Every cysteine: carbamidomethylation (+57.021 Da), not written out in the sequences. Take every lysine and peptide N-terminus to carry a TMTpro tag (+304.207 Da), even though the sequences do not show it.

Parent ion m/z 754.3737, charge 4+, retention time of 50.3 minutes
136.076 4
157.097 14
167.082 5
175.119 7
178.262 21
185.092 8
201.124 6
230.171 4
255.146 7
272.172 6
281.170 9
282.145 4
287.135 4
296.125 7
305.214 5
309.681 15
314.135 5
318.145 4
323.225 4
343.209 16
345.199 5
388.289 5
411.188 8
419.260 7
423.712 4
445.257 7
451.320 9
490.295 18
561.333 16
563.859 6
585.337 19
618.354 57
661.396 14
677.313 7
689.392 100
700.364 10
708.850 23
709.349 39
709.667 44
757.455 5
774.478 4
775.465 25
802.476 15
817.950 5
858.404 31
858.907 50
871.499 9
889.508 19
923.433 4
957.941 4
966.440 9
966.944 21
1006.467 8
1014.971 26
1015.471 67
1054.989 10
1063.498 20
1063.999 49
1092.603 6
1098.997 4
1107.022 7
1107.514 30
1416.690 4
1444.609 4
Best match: NAAGAISPPSEPSDAITCRDDLEAPR
ID confidence: 99%
Elemental formula: C119[13C]7H205N35[15N]2O46S | Calculated mass: 3013.4736 Da | Share of listed intensity explained: 63% | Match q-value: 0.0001 | Precursor neutral mass: 3013.466 Da | Residues the ladder does not order: S10-E11, P12-D14, A15-D20, L22-E23
Ions assigned: 157.10 is int(SP-CO), 167.08 is int(SP-H2O), 175.12 is y1, 185.09 is int(SP), 201.12 is int(IS), 255.15 is y2-NH3, 272.17 is y2, 282.15 is int(SPP), 296.13 is int(PSE-H2O), 305.21 is tag ion, 314.14 is int(PSE), 343.21 is y3, 411.19 is int(PPSE), 419.26 is b1, 490.30 is b2, 561.33 is b3, 585.34 is y5, 618.35 is b4, 661.40 is a5, 689.39 is b5, 700.36 is y6, 708.85 is y12++, 709.35 is y12++ 13C, 774.48 is a6, 802.48 is b6, 858.40 is y15++, 858.91 is y15++ 13C, 871.50 is b7-H2O, 889.51 is b7, 966.44 is y17++, 966.94 is y17++ 13C, 1014.97 is y18++, 1054.99 is y19-NH3++, 1063.50 is y19++, 1107.02 is y20++, 1416.69 is y12

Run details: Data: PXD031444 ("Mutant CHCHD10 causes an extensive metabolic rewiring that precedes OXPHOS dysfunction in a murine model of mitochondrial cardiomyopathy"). Derived from Mus musculus. The sample: material: heart. Digestion of the proteins employed trypsin. Fragmentation by HCD; spectra measured on Orbitrap Fusion Lumos.